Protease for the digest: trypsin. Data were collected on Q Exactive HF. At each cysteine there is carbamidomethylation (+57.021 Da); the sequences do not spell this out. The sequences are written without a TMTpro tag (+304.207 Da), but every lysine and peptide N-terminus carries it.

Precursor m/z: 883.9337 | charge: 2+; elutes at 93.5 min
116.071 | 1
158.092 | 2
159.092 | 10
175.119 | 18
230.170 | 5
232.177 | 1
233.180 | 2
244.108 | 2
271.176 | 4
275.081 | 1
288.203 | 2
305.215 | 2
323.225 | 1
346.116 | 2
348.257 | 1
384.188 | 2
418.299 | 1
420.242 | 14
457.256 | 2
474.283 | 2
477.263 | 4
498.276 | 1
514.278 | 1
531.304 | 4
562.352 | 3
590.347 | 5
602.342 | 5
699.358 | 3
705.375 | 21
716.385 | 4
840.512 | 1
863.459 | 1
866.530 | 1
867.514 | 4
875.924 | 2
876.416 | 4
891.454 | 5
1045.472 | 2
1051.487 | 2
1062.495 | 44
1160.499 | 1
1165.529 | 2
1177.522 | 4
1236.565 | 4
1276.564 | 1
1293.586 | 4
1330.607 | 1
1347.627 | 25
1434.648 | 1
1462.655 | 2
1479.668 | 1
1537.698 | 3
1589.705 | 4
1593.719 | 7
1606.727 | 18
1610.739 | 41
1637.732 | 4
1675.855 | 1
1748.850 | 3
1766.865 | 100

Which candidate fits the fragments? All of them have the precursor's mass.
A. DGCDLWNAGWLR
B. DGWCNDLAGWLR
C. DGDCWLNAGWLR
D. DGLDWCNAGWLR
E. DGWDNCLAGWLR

It's D: DGLDWCNAGWLR.

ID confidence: near certain, 99%
Matched peaks: 158.092 y1-NH3, 159.092 immonium W, 175.119 y1, 244.108 internal GW, 271.176 y2-NH3, 275.081 internal CN, 288.203 y2, 305.215 cleaved tag, 346.116 internal CNA, 420.242 b1, 457.256 y3-NH3, 474.283 y3, 477.263 b2, 514.278 y4-NH3, 531.304 y4, 562.352 a3, 590.347 b3, 602.342 y5, 699.358 y6-NH3, 705.375 b4, 716.385 y6, 863.459 a5, 876.416 y7, 891.454 b5, 1045.472 y8-NH3, 1051.487 b6, 1062.495 y8, 1160.499 y9-NH3, 1165.529 b7, 1177.522 y9, 1236.565 b8, 1276.564 b9-NH3, 1293.586 b9, 1330.607 y11-NH3, 1347.627 y11, 1479.668 b10, 1766.865 precursor